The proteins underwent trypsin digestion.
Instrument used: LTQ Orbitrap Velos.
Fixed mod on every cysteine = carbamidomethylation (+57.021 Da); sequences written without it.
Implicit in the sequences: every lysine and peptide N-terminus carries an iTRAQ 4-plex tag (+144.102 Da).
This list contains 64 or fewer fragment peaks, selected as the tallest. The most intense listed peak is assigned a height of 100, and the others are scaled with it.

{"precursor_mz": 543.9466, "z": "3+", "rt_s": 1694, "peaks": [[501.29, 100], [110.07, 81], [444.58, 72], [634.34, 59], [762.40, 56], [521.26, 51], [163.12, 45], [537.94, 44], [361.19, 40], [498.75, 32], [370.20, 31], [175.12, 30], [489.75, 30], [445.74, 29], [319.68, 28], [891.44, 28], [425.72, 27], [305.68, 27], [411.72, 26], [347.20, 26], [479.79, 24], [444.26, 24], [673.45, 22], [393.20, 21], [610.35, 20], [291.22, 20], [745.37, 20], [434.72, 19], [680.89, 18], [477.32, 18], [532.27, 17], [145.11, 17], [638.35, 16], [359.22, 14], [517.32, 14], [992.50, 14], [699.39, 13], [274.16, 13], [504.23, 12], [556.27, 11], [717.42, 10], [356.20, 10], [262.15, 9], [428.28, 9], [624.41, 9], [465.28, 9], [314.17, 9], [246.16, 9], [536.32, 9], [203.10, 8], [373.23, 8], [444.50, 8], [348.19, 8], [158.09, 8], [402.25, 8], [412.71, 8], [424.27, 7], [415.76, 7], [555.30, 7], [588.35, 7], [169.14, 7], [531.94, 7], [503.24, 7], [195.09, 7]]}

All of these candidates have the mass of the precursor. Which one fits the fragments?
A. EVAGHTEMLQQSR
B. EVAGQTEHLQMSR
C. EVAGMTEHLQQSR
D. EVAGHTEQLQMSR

EVAGHTEQLQMSR, labeled D. b and y ions matched in the spectrum: 13 for A, 11 for B, 6 for C and 18 for D.

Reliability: very likely
Assigned peaks: imm. H at 110.07; y1-NH3 at 158.09; y1 at 175.12; internal GH at 195.09; a1 at 246.16; y2 at 262.15; b1 at 274.16; b5++ at 319.68; b6-H2O++ at 361.19; b6++ at 370.20; b2 at 373.23; y3 at 393.20; b7-H2O++ at 425.72; b7++ at 434.72; b3 at 444.26; b8-H2O++ at 489.75; b8++ at 498.75; b4 at 501.29; y4-H2O at 503.24; y4-NH3 at 504.23; y4 at 521.26; parent-H2O+++ at 537.94; b9++ at 555.30; y9-H2O++ at 556.27; a5 at 610.35; y5 at 634.34; b5 at 638.35; y6-NH3 at 745.37; y6 at 762.40; y7 at 891.44; y8 at 992.50